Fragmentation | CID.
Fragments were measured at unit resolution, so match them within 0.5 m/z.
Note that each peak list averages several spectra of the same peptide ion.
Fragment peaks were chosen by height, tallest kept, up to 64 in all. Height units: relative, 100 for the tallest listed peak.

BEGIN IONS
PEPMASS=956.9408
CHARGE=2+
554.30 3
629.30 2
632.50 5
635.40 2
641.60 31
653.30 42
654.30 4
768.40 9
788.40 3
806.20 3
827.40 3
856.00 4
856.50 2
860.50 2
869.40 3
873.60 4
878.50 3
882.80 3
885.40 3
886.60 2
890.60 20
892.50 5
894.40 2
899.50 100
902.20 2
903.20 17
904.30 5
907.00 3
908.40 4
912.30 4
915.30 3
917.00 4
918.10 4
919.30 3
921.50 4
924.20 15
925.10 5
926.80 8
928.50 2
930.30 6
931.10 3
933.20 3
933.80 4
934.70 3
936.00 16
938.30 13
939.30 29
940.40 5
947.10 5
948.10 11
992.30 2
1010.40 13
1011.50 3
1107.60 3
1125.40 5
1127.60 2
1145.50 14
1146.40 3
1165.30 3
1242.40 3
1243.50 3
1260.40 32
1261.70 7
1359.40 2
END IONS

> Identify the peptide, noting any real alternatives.
DSGGISDRDLEDVAGHGGR [0.99]

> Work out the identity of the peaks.
| m/z | ion |
|---|---|
| 554.30 | y6 |
| 653.30 | y7 |
| 768.40 | y8 |
| 1010.40 | y10 |
| 1125.40 | y11 |
| 641.60 | y12++ |
| 899.50 | y18++ |
| 788.40 | b8 |
| 903.20 | b9 |
| 1145.50 | b11 |
| 1260.40 | b12 |
| 1359.40 | b13 |
| 890.60 | y18-H2O++ |
| 885.40 | b9-H2O |
| 1242.40 | b12-H2O |
| 948.10 | prec-H2O++ |
| 654.30 | y7 isotope |
| 904.30 | b9 isotope |
| 1011.50 | y10 isotope |
| 1146.40 | b11 isotope |

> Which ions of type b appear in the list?
b8, b9, b11, b12 and b13.

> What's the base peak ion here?
The ion observed at m/z 899.50 is y18++. It represents the last 18 residues (SGGISDRDLEDVAGHGGR), charge 2+.